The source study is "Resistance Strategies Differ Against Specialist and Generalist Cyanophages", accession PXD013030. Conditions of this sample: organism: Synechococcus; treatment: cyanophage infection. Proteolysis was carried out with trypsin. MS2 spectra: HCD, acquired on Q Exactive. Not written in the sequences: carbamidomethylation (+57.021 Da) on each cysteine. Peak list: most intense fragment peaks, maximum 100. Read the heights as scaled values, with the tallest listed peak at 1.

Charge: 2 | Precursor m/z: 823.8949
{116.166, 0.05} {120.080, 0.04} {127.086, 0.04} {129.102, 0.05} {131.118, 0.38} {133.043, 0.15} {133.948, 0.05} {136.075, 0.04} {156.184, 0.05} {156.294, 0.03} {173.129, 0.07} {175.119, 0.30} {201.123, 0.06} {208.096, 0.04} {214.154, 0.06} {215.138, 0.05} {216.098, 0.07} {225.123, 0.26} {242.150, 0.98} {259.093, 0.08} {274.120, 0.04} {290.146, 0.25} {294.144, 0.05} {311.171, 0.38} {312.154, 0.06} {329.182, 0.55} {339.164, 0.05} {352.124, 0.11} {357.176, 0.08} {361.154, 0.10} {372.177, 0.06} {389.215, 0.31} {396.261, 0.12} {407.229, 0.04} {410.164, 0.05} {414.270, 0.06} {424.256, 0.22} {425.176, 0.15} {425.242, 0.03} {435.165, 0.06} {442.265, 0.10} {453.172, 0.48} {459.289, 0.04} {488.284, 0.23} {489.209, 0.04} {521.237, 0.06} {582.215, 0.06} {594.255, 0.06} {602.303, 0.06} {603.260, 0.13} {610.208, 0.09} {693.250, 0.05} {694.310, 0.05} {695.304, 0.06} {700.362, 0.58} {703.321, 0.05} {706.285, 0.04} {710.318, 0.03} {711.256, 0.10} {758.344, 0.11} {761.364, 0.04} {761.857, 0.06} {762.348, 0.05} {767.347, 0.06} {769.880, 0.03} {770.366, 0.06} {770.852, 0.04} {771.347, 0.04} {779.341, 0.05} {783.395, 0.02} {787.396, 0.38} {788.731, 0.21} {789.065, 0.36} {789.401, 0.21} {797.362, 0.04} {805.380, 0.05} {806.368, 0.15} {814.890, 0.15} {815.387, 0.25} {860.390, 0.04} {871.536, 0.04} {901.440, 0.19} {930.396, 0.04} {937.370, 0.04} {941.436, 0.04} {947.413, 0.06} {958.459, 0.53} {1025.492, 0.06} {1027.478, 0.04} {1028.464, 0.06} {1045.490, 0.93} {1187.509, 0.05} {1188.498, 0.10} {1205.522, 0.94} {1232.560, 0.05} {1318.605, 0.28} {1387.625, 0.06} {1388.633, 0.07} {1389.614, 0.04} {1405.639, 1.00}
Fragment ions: y1+ +R (175.119), y2+ +D (290.146), y3+ +V (389.215), y4+ +V (488.284), y6+ +PD (700.362), y7+ +S (787.396), y8+ +N (901.440), y9+ +G (958.459), y10+ +S (1045.490), y11+ +C (1205.522), y11++ (603.260), y12+ +L (1318.605), y13+ +S (1405.639), y13++ (703.321), y14++ +Q (767.347), b2+ +LQ (242.150), b3+ +S (329.182), b4+ +L (442.265), b5+ +C (602.303), b8+ +SGN (860.390), y7-NH3+ (770.366), y9-NH3+ (941.436), y10-H2O+ (1027.478), y10-NH3+ (1028.464), y11-H2O+ (1187.509), y11-NH3+ (1188.498), y11-H2O++ (594.255), y13-H2O+ (1387.625), y13-H2O++ (694.310), y14-H2O++ (758.344), b2-NH3+ (225.123), b3-H2O+ (311.171), b3-NH3+ (312.154), b4-H2O+ (424.256), b4-NH3+ (425.242), b9-NH3+ (930.396), a2+ (214.154), a4+ (414.270), p-H2O++ (814.890), p-NH3++ (815.387), internal SL-CO (173.129), internal SL (201.123), internal QS (216.098), internal LC (274.120), internal SLC (361.154), internal QSLC (489.209), imm C(cam) (133.043), y13-H2O+ isotope (1388.633)
Candidate: LQSLCSGNSPDVVDR [99%]
Mass error: +1.4 ppm